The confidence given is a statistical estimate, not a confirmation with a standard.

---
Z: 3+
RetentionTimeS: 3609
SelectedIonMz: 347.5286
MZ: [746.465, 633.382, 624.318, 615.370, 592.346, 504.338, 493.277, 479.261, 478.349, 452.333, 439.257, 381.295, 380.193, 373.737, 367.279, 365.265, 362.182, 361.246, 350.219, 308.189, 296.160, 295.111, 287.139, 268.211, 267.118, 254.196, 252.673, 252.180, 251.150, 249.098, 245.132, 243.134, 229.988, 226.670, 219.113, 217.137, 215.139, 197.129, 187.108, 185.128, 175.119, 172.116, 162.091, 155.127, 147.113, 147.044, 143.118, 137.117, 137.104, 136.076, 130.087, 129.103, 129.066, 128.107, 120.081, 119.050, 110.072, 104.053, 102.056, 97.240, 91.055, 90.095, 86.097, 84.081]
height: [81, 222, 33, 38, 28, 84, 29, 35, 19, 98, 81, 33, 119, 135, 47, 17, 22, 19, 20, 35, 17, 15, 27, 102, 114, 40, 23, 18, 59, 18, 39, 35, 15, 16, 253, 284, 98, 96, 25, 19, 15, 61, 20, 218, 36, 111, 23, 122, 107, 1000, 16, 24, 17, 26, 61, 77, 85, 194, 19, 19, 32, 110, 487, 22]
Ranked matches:
1. YMIEHLVK[+8.0142] - firm
PTMs: a heavy SILAC label on K8 | Monoisotopic mass: 1039.5616 Da | Error: +2.3 ppm | Organism: Drosophila melanogaster | Measured neutral mass: 1039.564 Da | Order not shown by the fragments: none
Identified fragments: 155.13 [y1+ +K[+8.0142]]; 254.20 [y2+ +V]; 367.28 [y3+ +L]; 504.34 [y4+ +H]; 252.67 [y4++]; 633.38 [y5+ +E]; 746.47 [y6+ +I]; 373.74 [y6++]; 439.26 [y7++ +M]; 295.11 [b2+ +YM]; 137.12 [y1-H2O+]; 615.37 [y5-H2O+]; 308.19 [y5-H2O++]; 267.12 [a2+]; 215.14 [internal-IE-CO]; 217.14 [internal-MI-CO]; 243.13 [internal-IE]; 245.13 [internal-MI]; 251.15 [internal-HL]; 350.22 [internal-HLV]; 362.18 [internal-IEH-H2O]; 380.19 [internal-IEH]; 479.26 [internal-EHLV]; 493.28 [internal-IEHL]; 86.10 [imm L/I]; 102.06 [imm E]; 104.05 [imm M]; 110.07 [imm H]; 136.08 [imm Y]

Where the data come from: In terms of species, the sample is from Drosophila melanogaster. Experimental condition: strain: S2R+; material: cells; silac mix: Hakai knockdown (heavy) vs lacZ control knockdown (light), forward. The peptides result from digestion with trypsin. Instrument: Q Exactive Plus; fragmentation: HCD.